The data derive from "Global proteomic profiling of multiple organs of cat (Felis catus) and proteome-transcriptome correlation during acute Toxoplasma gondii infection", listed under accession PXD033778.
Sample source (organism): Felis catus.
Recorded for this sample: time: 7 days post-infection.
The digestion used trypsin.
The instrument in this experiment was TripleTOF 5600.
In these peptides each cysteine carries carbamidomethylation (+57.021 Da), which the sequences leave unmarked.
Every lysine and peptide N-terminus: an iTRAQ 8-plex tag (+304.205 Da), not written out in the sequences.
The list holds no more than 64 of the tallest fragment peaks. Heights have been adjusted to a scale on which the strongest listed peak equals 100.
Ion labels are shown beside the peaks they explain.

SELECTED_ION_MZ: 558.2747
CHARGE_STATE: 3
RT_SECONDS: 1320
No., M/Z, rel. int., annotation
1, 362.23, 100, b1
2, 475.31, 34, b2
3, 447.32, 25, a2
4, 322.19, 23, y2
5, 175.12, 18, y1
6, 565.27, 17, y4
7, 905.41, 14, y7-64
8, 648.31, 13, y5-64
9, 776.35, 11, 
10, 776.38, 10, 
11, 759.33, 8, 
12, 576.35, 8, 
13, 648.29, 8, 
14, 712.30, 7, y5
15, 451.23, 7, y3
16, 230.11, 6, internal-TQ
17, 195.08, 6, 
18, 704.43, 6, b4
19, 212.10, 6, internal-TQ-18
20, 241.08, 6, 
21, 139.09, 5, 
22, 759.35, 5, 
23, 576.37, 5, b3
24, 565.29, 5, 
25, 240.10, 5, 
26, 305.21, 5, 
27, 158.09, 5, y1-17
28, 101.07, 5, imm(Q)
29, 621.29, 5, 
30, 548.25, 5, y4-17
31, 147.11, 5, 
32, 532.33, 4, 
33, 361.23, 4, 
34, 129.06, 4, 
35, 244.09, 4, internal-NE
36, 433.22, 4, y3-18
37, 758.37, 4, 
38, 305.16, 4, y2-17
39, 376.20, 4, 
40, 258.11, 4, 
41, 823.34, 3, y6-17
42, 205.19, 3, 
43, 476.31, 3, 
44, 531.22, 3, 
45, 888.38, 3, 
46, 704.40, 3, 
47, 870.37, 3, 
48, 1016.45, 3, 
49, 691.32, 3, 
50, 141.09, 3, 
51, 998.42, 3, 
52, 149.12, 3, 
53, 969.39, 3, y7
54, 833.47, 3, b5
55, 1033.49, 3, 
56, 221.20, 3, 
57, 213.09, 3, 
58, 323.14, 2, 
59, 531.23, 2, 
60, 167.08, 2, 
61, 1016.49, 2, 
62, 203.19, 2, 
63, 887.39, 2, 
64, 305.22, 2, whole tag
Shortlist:
- GITQEQM[Oxidation]NEFR, 0.99
Modified residues: oxidation on M7
Formula: C63[13C]7H113N20[15N]O24S
Error: -10.2 ppm
Protein match: Actinin alpha 2 (ACTN2, A0ABI7XGL5)
Species: Felis catus
Measured neutral mass: 1671.802 Da